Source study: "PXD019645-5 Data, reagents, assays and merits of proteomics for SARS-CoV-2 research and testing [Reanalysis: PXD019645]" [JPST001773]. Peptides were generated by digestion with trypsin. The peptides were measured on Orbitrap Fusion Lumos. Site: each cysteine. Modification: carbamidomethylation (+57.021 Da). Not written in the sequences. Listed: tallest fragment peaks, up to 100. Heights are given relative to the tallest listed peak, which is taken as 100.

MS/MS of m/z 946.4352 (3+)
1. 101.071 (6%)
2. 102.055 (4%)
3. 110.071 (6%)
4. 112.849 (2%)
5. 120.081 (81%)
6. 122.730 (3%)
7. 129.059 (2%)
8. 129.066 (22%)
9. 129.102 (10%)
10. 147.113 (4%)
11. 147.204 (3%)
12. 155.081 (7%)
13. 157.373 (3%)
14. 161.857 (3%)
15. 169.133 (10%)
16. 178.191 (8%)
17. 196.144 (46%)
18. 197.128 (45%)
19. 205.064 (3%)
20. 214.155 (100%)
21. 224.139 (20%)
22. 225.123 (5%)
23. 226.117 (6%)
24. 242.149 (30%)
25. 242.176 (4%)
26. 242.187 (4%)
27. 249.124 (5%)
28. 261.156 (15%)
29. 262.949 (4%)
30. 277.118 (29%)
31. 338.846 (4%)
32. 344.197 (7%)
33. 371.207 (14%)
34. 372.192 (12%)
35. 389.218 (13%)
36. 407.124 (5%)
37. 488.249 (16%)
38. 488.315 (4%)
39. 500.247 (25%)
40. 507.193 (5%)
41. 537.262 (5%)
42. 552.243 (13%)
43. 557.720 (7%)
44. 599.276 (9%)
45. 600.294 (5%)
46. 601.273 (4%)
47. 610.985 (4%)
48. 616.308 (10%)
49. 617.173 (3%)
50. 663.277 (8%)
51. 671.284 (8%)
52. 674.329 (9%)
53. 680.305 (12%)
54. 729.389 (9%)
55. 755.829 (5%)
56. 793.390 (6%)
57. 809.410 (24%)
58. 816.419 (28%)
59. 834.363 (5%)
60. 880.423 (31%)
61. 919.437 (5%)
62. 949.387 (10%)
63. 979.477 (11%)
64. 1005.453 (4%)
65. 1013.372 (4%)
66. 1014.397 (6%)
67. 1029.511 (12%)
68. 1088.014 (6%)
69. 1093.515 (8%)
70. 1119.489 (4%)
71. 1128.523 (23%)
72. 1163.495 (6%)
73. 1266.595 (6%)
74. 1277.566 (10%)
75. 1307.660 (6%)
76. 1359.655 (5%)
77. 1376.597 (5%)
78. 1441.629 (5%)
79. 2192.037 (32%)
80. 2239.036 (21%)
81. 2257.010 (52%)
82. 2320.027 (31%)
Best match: QIFEPGLGM[Oxidation]EHCDTLNVSLQM[Oxidation]GSNK, confident
Precursor error: +0.3 ppm | Share of listed intensity explained: 54% | Bonds covered: 12 of 24 | Precursor neutral mass: 2836.284 Da
Interpreted peaks: {"a1": 101.071, "imm(E)": 102.055, "imm(H)": 110.071, "imm(F)": 120.081, "y1-H2O": 129.102, "y1": 147.113, "int. PG": 155.081, "int. GM[Oxidation]": 205.064, "a2": 214.155, "b2-H2O": 224.139, "b2-NH3": 225.123, "b2": 242.149, "int. FE-CO": 249.124, "y2": 261.156, "int. FE": 277.118, "b3-H2O": 371.207, "b3-NH3": 372.192, "b3": 389.218, "y5-CH4SO": 488.249, "b4-H2O": 500.247, "y5": 552.243, "y6-CH4SO": 616.308, "y6-NH3": 663.277, "y6": 680.305, "y7-CH4SO": 729.389, "y7": 793.390, "y8-CH4SO": 816.419, "y8": 880.423, "y9": 979.477, "y10": 1093.515, "y12": 1307.660, "y21": 2320.027}